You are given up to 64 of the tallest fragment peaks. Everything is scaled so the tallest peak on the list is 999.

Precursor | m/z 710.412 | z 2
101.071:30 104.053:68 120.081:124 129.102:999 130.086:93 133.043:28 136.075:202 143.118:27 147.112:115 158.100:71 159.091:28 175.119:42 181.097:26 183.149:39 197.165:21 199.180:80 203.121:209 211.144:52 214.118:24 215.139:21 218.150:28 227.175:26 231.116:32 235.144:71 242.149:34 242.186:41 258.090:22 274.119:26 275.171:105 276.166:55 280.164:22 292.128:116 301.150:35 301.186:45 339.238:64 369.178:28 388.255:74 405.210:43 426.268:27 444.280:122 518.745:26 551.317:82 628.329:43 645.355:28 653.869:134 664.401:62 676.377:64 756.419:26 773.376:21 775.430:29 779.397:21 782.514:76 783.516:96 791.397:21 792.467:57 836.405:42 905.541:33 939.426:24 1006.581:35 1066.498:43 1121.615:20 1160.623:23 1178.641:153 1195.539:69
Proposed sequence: IKGDTIQLYLGAK, probability 99%
Modified residues: none; Intensity explained: 55%; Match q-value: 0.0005; Neutral mass: 1418.809 Da; Peptide ends: one end was not made by the enzyme; Residues the ladder does not order: none
Assigned peaks: 147.112 [y1] | 218.150 [y2] | 275.171 [y3] | 388.255 [y4] | 551.317 [y5] | 664.401 [y6] | 792.467 [y7] | 905.541 [y8] | 1006.581 [y9] | 1121.615 [y10] | 1178.641 [y11] | 653.869 [y12^2+] | 242.186 [b2] | 756.419 [b7] | 129.102 [y1-H2O] | 130.086 [y1-NH3] | 775.430 [y7-NH3] | 1160.623 [y11-H2O] | 645.355 [y12-NH3^2+] | 242.149 [int(LGA)] | 301.150 [int(KGD)] | 405.210 [int(QLY)] | 101.071 [Imm-Q] | 136.075 [Imm-Y]

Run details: The study covers Mycobacterium tuberculosis and Homo sapiens. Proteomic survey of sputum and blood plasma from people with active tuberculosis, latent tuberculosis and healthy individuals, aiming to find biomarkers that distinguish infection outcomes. Sample details: extract: FASP tryptic digest. Digestion enzyme: trypsin. Instrument: Q Exactive, HCD.